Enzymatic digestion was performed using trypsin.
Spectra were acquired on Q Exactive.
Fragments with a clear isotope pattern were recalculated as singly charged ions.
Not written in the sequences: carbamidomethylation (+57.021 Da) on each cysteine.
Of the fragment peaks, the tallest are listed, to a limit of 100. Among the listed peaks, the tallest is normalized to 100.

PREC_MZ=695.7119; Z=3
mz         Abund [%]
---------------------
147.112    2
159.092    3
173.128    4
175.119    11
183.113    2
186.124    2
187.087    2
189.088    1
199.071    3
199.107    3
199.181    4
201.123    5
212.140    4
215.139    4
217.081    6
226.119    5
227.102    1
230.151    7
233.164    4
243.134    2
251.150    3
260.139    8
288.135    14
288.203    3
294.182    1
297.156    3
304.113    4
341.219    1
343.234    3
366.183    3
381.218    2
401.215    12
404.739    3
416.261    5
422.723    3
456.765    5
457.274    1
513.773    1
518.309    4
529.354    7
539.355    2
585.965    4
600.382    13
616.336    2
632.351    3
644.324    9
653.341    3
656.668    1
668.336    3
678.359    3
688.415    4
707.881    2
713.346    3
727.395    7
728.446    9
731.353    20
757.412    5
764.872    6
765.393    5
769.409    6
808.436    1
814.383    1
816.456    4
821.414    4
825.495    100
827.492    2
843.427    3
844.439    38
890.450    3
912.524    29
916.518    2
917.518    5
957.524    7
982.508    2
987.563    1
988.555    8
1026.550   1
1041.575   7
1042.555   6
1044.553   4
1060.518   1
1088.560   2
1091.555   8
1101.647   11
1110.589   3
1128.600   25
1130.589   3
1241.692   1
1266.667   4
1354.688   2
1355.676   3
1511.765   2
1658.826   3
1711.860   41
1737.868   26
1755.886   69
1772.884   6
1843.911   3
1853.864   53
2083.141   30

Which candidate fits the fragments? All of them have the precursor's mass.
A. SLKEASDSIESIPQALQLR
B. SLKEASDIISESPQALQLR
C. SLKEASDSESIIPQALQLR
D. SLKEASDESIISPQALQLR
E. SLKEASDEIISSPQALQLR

B = SLKEASDIISESPQALQLR.

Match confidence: secure
Annotation:
175.119  y1
288.203  y2
416.261  y3
529.354  y4
600.382  y5
728.446  y6
825.495  y7
912.524  y8
456.765  y8++
1041.575  y9
1128.600  y10
1241.692  y11
201.123  b2
616.336  b6
731.353  b7
366.183  b7++
844.439  b8
422.723  b8++
957.524  b9
1044.553  b10
404.739  y7-NH3++
1110.589  y10-H2O
183.113  b2-H2O
713.346  b7-H2O
1026.550  b10-H2O
513.773  b10-H2O++
890.450  b17-H2O++
173.128  a2
189.088  int. SE-CO
199.071  int. SE-H2O
217.081  int. SE
226.119  int. PQ
297.156  int. PQA
304.113  int. SES